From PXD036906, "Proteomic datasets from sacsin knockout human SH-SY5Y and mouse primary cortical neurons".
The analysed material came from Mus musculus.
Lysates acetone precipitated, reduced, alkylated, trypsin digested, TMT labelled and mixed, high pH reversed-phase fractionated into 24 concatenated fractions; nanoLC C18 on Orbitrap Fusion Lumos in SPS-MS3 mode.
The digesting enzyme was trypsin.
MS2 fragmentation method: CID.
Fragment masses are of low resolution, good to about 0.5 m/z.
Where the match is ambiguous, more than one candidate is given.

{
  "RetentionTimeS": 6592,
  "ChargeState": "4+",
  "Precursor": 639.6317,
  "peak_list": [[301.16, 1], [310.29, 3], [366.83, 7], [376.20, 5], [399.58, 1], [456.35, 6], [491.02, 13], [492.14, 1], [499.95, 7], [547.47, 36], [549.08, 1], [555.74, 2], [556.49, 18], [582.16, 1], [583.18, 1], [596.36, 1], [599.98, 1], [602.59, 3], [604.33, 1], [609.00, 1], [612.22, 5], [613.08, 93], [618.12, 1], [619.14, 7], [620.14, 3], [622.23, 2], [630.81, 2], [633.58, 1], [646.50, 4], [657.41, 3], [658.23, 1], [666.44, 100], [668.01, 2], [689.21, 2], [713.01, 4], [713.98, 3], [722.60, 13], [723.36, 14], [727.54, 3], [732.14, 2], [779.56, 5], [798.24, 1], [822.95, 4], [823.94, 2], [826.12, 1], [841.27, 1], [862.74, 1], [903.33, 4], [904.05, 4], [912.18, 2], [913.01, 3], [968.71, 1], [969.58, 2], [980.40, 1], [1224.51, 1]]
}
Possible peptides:
#1 [TMT6plex]-LSALALLSLLPSDNSVIQDK[TMT6plex]: 0.99
Molecular formula: C109[13C]8H201N25[15N]2O35 | Calculated mass: 2554.4987 Da | Precursor mass error: -0.4 ppm | Explained intensity: 68% | Protein: Importin-11 (Ipo11, Q8K2V6) | Position in protein: 847-866 | Taxon: Mus musculus | Residues whose order the peaks leave open: L1-L7, P11-V16
Peak labels: y(3)^2+ at 310.29 | y(4)^2+ at 366.83 | y(1) at 376.20 | y(2) at 491.02 | y(2) isotope at 492.14 | b(9)^2+ at 556.49 | b(10)^2+ at 613.08 | y(3) at 619.14 | y(3) isotope at 620.14 | y(10)^2+ at 666.44 | y(11)^2+ at 723.36 | y(4) at 732.14 | y(12)^2+ at 779.56 | y(13)^2+ at 822.95 | b(16)-H2O^2+ at 903.33